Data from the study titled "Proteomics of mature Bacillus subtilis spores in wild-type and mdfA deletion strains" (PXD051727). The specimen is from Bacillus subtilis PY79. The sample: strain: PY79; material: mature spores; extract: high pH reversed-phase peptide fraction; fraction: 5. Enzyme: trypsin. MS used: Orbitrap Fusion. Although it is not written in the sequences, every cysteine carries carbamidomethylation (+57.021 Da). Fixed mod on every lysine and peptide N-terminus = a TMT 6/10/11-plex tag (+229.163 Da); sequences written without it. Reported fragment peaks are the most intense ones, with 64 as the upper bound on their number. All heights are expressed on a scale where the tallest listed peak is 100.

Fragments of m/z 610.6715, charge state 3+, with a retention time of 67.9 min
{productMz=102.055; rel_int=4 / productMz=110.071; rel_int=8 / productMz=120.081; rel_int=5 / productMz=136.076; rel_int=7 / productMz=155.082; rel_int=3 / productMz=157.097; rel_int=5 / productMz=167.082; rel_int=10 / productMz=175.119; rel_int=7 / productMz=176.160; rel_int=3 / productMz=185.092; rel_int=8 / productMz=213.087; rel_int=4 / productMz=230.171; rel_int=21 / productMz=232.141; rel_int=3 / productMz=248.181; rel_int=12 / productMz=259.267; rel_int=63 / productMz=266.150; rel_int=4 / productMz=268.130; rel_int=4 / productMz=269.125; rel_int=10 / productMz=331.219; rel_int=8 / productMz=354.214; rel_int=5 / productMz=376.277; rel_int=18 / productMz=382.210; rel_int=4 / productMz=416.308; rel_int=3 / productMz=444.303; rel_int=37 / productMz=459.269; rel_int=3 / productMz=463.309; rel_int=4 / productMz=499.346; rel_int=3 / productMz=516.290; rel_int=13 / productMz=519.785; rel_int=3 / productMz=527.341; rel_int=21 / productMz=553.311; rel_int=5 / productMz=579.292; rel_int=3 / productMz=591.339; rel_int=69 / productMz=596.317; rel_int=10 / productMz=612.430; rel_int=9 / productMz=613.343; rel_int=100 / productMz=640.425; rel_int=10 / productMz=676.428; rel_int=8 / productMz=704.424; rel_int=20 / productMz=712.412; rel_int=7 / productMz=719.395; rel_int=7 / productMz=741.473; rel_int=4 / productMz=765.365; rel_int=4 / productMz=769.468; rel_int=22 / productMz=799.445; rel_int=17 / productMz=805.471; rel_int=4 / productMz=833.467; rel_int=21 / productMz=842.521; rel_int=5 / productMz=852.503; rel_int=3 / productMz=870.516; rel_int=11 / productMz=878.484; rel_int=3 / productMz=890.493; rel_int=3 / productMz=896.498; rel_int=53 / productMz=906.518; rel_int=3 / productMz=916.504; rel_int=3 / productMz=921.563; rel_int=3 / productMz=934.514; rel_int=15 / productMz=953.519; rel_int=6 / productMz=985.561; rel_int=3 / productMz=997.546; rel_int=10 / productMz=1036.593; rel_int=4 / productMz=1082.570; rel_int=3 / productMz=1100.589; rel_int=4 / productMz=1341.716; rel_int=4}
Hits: {"TLM[Oxidation]IETPSVPGNLGR": 0.99}
Elemental formula: C76[13C]4H137N20[15N]O25S; Calculated monoisotopic mass: 1828.9920 Da; Error: +0.4 ppm; Explained intensity: 73%; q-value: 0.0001; Source protein: NAD-dependent malic enzyme 1 (mleA, P54572); Residues: 9-23; Species: Bacillus subtilis; Precursor neutral mass: 1828.993 Da; Order not fixed by the main ion series: N12-L13
Interpreted peaks:
m/z 102.055: Imm-E
m/z 155.082: internal-PG
m/z 157.097: internal-PS-CO
m/z 167.082: internal-PS-H2O
m/z 175.119: y_1
m/z 185.092: internal-PS
m/z 230.171: cleaved tag
m/z 232.141: y_2
m/z 269.125: internal-PGN
m/z 331.219: b_1
m/z 382.210: internal-PGNL
m/z 416.308: a_2
m/z 444.303: b_2
m/z 459.269: y_4
m/z 516.290: y_5
m/z 527.341: b_3-CH4SO
m/z 591.339: b_3
m/z 596.317: y_6-NH3
m/z 613.343: y_6
m/z 640.425: b_4-CH4SO
m/z 676.428: a_4
m/z 704.424: b_4
m/z 712.412: y_7
m/z 769.468: b_5-CH4SO
m/z 799.445: y_8
m/z 805.471: a_5
m/z 833.467: b_5
m/z 870.516: b_6-CH4SO
m/z 878.484: y_9-H2O
m/z 896.498: y_9
m/z 906.518: a_6
m/z 916.504: b_6-H2O
m/z 934.514: b_6
m/z 997.546: y_10
m/z 1100.589: b_8-H2O